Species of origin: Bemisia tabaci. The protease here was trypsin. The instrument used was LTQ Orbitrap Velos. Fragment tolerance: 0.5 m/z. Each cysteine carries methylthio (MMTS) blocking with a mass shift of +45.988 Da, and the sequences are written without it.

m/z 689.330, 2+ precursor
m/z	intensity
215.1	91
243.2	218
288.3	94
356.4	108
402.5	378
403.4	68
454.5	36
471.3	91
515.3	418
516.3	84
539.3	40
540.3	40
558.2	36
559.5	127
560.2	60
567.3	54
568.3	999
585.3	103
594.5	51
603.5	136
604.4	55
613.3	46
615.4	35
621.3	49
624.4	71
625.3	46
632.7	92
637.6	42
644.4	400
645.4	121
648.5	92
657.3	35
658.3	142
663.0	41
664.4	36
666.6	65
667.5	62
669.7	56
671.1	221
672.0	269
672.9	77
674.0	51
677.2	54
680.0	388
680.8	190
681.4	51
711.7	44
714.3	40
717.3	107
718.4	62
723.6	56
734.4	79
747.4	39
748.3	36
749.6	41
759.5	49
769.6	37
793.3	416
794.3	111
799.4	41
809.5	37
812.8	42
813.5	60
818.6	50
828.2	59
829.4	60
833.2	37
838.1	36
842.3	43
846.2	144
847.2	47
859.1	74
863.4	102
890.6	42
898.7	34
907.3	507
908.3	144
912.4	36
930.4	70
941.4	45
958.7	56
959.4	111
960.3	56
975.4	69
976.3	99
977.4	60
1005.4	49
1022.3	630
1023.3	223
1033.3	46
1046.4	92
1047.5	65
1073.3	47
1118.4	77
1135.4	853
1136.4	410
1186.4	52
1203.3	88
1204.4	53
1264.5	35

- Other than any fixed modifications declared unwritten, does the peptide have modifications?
  None.

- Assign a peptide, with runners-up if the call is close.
  LELDNCELNIR
Chance of being right: 99%

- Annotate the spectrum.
  568.3 y9++ | 1135.4 y9 | 1022.3 y8 | 907.3 y7 | 515.3 y4 | 793.3 y6 | 1136.4 y9 M+1 | 644.4 y5 | 680.0 prec-H2O++ | 402.5 y3 | 1023.3 y8 M+1 | 243.2 b2 | 908.3 y7 M+1 | 846.2 b7-NH3 | 645.4 y5 M+1 | 959.4 b8-NH3 | 794.3 y6 M+1 | 356.4 b3 | 717.3 b6-NH3 | 585.3 b5 | 863.4 b7 | 976.3 b8 | 288.3 y2 | 632.7 y10++ | 471.3 b4 | 215.1 a2 | 1203.3 b10 | 516.3 y4 M+1 | 734.4 b6 | 403.4 y3 M+1 | 718.4 b6-NH3 M+1 | 977.4 b8 M+1 | 960.3 b8-NH3 M+1 | 567.3 b5-H2O | 1204.4 b10 M+1 | 1005.4 y8-NH3 | 847.2 b7-NH3 M+1 | 1264.5 y10

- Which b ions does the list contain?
  b2, b3, b4, b5, b6, b7, b8 and b10.

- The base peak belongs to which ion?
  Assignment for m/z 568.3: y9++, i.e. the last 9 residues (LDNCELNIR), charge 2+.

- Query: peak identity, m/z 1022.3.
  m/z 1022.3 is y8: the last 8 residues (DNCELNIR), charge 1+.

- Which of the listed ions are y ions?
  y2, y3, y4, y5, y6, y7, y8, y9 and y10.